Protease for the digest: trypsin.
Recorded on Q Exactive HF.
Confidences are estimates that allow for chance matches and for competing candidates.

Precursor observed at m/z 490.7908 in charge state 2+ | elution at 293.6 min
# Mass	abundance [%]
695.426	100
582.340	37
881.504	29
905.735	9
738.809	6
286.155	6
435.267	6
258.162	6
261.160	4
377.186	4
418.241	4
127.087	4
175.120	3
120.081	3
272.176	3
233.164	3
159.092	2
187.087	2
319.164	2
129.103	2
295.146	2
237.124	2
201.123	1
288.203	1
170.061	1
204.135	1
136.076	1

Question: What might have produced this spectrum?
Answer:
  VWLFFLR, very strong

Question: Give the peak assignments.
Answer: 175.120 -> y1; 288.203 -> y2; 435.267 -> y3; 582.340 -> y4; 695.426 -> y5; 881.504 -> y6; 286.155 -> b2; 418.241 -> y3-NH3; 258.162 -> a2; 233.164 -> int LF-CO; 261.160 -> int LF; 295.146 -> int FF; 120.081 -> immonium F; 159.092 -> immonium W

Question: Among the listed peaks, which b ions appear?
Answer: b2.

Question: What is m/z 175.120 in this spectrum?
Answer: m/z 175.120 = y1; the last residue (R), charge 1+.

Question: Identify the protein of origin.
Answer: Pre-mRNA processing splicing factor PRP8 (BN1205_023800, B6KJP5, Toxoplasma gondii), residues 838 to 844.

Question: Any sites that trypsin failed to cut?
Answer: None.